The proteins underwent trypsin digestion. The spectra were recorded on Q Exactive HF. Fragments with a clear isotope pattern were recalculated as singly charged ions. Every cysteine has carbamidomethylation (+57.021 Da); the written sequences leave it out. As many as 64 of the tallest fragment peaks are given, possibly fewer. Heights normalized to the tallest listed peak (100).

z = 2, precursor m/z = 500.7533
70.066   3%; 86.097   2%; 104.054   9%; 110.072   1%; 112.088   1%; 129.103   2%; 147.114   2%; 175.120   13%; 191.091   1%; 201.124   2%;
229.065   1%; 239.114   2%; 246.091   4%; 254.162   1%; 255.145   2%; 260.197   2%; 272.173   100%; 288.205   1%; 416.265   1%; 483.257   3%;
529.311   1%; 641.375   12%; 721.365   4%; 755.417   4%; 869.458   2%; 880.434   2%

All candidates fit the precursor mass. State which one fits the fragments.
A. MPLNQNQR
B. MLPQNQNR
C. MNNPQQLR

The answer is C, MNNPQQLR. The b and y ion matches total 2 for A, 2 for B and 7 for C.

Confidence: 99%
Ions assigned: immonium P at 70.066, immonium L/I at 86.097, immonium M at 104.054, immonium R-NH3 at 112.088, y1 at 175.120, b2-NH3 at 229.065, b2 at 246.091, y2 at 288.205, y3 at 416.265, y5 at 641.375, y6 at 755.417, y7 at 869.458